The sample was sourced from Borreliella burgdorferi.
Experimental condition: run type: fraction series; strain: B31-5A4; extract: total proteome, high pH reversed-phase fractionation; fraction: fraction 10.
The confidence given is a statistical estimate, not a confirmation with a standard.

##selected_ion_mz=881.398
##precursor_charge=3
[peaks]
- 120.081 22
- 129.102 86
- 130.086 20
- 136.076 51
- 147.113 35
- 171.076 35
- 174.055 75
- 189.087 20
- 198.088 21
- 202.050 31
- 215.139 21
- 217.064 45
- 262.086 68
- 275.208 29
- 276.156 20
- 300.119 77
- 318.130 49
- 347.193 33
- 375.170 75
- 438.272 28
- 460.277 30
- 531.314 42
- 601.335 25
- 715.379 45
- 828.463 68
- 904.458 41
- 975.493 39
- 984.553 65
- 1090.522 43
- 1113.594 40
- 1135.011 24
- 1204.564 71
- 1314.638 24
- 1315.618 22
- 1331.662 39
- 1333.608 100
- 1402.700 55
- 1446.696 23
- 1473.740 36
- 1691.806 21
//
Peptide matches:
* M(ox)NIDTDT(ph)QWAAWEGVLNYYKK | tentative
* M(ox)NIDT(ph)DTQWAAWEGVLNYYKK | speculative
The doubt is over which residue is modified.
Identified fragments, assuming the first: y1-H2O (129.102); y1-NH3 (130.086); Y immonium (136.076); y1 (147.113); b2-CH4SO (198.088); b2 (262.086); y2 (275.208); b3 (375.170); y3 (438.272); y4 (601.335); y5 (715.379); y6 (828.463); y8 (984.553); y9 (1113.594)